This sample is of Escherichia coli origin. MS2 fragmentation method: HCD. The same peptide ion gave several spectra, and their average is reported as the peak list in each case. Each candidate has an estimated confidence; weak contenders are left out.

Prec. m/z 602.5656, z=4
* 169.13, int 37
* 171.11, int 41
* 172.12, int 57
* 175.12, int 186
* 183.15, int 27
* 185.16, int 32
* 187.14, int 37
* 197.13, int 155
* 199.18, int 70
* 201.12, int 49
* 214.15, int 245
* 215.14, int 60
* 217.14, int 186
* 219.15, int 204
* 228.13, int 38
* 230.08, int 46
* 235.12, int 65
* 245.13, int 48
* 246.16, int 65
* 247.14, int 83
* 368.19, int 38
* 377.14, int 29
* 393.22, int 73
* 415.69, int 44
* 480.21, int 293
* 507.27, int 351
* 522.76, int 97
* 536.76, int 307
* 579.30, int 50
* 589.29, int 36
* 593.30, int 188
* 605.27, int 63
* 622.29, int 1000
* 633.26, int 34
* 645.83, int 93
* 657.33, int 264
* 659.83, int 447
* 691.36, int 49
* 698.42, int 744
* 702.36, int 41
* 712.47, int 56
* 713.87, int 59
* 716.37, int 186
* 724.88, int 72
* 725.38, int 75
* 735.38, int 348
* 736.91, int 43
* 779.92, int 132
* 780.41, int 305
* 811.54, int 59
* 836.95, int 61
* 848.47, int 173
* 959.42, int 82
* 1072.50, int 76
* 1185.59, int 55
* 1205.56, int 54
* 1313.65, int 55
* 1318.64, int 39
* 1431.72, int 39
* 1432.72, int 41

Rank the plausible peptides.
FVPHELSHEEILQLIDNFAR [99%]

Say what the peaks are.
mz,ion
622.29,y5
659.83,b11++
507.27,y4
735.38,y6
219.15,a2
175.12,y1
716.37,b12++
848.47,y7
197.13,internal VP
247.14,b2
393.22,y3
235.12,internal PH
246.16,y2
605.27,y5-NH3
1205.56,b10
201.12,internal LS
230.08,internal DN
1432.72,b12 M+1
1318.64,b11
1431.72,b12
368.19,y6++
169.13,internal VP-CO
377.14,internal DNF

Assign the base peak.
The ion at m/z 622.29 is y5, corresponding to the last 5 residues (DNFAR), charge 1+.